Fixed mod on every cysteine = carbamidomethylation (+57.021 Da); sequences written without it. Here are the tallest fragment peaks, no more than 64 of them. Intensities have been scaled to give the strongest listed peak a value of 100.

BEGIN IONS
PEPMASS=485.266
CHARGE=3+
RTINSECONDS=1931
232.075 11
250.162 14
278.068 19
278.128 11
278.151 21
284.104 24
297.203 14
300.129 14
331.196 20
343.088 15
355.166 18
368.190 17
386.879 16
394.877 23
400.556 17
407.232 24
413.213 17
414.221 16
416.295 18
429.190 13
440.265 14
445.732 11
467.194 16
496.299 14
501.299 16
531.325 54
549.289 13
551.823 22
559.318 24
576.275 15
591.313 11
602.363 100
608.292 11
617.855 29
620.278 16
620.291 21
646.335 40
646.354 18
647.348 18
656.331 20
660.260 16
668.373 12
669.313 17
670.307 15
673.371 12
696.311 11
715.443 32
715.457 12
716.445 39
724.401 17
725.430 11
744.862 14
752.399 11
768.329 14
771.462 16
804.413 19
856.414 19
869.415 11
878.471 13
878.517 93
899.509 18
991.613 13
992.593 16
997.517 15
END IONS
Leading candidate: YGNQLYLADKIR
Reliability: 0.99
Alternative assignments: none
Mods: none
Calculated monoisotopic mass: 1452.7725 Da
Explained intensity: 30%
Backbone bonds with an ion: 6 of 11
Precursor neutral mass: 1452.776 Da
Order taken from the database: Y1-Q4, K10-R12
Peak annotations: y3+ 416.295, y4+ 531.325, y5+ 602.363, y6+ 715.443, y7+ 878.517, y8+ 991.613, y8++ 496.299, b5+ 576.275, y9-NH3++ 551.823, int. GNQ 300.129, int. GNQL 413.213

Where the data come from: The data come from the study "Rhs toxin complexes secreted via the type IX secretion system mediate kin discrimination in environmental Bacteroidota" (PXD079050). The biological material was derived from Chryseobacterium nematophagum. Sample conditions: material: culture supernatant (secreted proteins); genotype: wild type; time: overnight culture; extract: TCA precipitation. The protein sample was treated with trypsin for digestion. Instrument = timsTOF HT.